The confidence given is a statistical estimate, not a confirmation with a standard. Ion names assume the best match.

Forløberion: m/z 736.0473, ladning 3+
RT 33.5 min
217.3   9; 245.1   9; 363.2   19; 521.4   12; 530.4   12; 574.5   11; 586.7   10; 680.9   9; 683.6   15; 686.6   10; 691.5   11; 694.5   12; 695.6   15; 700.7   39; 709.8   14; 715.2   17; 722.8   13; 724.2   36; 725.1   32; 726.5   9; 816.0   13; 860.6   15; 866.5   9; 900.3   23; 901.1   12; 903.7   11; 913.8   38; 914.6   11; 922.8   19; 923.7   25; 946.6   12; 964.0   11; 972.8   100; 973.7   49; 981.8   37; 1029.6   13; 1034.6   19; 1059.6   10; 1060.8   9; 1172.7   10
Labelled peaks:
| m/z | ion |
|---|---|
| 363.2 | y3 +SEK |
| 691.5 | y6 +NTI |
| 1034.6 | y9 +NTQ |
| 574.5 | y10²⁺ +L |
| 709.8 | y13²⁺ +GTL |
| 981.8 | y18²⁺ |
| 245.1 | b2 +MI |
| 946.6 | b9 |
| 1059.6 | b10 +L |
| 530.4 | b10²⁺ |
| 1172.7 | b11 +L |
| 586.7 | b11²⁺ |
| 694.5 | b13²⁺ +NT |
| 922.8 | b17²⁺ |
| 972.8 | y18-H2O²⁺ |
| 521.4 | b10-H2O²⁺ |
| 913.8 | b17-H2O²⁺ |
| 217.3 | a2 |
| 1060.8 | b10 M+1 |
Likeliest peptide: MIVTDLDGTLLNTQNTISEK
Estimated confidence: 90%
Other possibilities: none
Precursor error: +0.1 ppm
Backbone bonds with an ion: 8 of 19
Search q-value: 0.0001
Order taken from the database: M1-I2, V3-D7, G8-T9, N12-T13, N15-I17, S18-K20

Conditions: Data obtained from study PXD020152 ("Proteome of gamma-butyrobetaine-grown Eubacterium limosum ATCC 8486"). The sample originates from Eubacterium limosum. Proteins were cut into peptides with trypsin. Spectrometer: Orbitrap Fusion. Fragment m/z values are accurate only to about 0.5.